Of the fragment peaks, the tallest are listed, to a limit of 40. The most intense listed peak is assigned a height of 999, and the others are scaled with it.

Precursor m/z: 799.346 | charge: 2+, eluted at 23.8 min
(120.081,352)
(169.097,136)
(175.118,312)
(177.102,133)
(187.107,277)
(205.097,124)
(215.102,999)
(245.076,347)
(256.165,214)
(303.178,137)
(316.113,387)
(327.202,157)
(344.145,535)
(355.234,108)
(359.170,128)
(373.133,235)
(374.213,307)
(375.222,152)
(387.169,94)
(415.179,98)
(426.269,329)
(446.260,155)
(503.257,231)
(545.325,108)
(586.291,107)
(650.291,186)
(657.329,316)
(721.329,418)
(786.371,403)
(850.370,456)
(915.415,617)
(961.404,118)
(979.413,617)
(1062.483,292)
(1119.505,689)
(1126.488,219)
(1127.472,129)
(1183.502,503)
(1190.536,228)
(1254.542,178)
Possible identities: {"VDEAGFEEAM(ox)EAQR": "99%"}
Matched intensity: 85%; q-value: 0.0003; Precursor neutral mass: 1596.677 Da
Fragment annotation:
(120.081,352) (imm(F))
(169.097,136) (?)
(175.118,312) (y(1))
(177.102,133) (GF-CO internal)
(187.107,277) (a(2))
(205.097,124) (GF internal)
(215.102,999) (b(2))
(245.076,347) (DE internal)
(256.165,214) (?)
(303.178,137) (y(2))
(316.113,387) (DEA internal)
(327.202,157) (?)
(344.145,535) (b(3))
(355.234,108) (?)
(359.170,128) (?)
(373.133,235) (DEAG internal)
(374.213,307) (y(3))
(375.222,152) (?)
(387.169,94) (?)
(415.179,98) (b(4))
(426.269,329) (?)
(446.260,155) (?)
(503.257,231) (y(4))
(545.325,108) (?)
(586.291,107) (y(5)-CH4SO)
(650.291,186) (y(5))
(657.329,316) (y(6)-CH4SO)
(721.329,418) (y(6))
(786.371,403) (y(7)-CH4SO)
(850.370,456) (y(7))
(915.415,617) (y(8)-CH4SO)
(961.404,118) (y(8)-H2O)
(979.413,617) (y(8))
(1062.483,292) (y(9)-CH4SO)
(1119.505,689) (y(10)-CH4SO)
(1126.488,219) (y(9))
(1127.472,129) (?)
(1183.502,503) (y(10))
(1190.536,228) (y(11)-CH4SO)
(1254.542,178) (y(11))

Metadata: The sample was digested using trypsin. Acquisition: HCD on Q Exactive.